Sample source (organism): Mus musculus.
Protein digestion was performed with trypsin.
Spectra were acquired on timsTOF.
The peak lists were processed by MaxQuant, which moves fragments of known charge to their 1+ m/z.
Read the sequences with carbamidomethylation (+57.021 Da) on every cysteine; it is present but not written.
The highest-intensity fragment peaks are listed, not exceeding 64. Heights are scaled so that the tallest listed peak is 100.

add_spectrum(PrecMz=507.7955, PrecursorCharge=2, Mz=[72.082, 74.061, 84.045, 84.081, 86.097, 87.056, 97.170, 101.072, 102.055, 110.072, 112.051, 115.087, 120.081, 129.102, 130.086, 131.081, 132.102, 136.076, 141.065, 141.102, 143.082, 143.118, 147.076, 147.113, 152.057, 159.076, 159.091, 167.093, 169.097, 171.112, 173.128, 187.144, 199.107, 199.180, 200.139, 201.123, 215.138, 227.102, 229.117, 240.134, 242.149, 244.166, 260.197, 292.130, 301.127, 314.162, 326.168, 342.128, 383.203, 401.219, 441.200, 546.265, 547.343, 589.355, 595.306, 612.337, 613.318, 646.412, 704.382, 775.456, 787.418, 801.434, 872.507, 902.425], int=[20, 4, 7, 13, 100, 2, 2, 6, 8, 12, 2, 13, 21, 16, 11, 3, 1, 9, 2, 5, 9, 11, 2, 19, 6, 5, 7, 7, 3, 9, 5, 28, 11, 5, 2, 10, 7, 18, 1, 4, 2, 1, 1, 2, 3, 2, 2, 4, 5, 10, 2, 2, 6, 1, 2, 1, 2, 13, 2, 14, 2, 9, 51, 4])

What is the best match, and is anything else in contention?
AAPEVSSIIK
Match probability: 99%

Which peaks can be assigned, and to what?
72.082	V immonium
84.045	E-H2O immonium
84.081	K-NH3 immonium
86.097	L/I immonium
102.055	E immonium
115.087	a2+
129.102	y1-H2O+
130.086	y1-NH3+
141.102	internal AP-CO
143.082	b2+
147.113	y1+
169.097	internal AP
173.128	internal SI-CO
199.107	internal PE-CO
201.123	internal SI
227.102	internal PE
229.117	internal EV
240.134	b3+
260.197	y2+
326.168	internal PEV
547.343	y5+
613.318	internal PEVSSI
646.412	y6+
775.456	y7+
872.507	y8+

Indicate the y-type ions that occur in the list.
y1, y2, y5, y6, y7 and y8.

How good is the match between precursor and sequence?
Theory gives m/z 507.7951; the error is then +0.7 ppm.